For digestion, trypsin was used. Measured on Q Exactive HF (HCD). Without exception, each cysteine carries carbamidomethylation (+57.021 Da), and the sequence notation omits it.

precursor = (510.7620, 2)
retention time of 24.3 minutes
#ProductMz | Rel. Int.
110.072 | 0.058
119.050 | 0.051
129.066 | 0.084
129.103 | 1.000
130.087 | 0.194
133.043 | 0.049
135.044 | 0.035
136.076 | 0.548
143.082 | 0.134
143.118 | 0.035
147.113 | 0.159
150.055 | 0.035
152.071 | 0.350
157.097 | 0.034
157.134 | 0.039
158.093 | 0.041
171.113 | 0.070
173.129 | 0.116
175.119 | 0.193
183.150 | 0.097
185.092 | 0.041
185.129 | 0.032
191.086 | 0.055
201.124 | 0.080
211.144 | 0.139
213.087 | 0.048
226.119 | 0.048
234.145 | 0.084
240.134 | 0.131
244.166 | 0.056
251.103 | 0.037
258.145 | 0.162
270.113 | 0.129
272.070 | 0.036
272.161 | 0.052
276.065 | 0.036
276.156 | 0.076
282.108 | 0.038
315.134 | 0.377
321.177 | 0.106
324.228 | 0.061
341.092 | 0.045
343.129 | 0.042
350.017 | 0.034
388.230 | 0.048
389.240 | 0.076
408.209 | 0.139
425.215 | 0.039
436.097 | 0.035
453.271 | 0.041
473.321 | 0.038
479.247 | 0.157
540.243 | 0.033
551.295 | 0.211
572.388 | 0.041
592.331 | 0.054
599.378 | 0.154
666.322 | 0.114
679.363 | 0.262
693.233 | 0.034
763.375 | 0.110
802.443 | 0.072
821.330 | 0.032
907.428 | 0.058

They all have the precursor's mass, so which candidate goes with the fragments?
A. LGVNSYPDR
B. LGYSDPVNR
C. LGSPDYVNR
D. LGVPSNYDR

Pick C, LGSPDYVNR.

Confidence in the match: 99%
Fragment matches: 175.119 -> y(1)+ | 388.230 -> y(3)+ | 551.295 -> y(4)+ | 666.322 -> y(5)+ | 763.375 -> y(6)+ | 907.428 -> y(8)+ | 171.113 -> b(2)+ | 258.145 -> b(3)+ | 158.093 -> y(1)-NH3+ | 240.134 -> b(3)-H2O+ | 143.118 -> a(2)+ | 136.076 -> immonium Y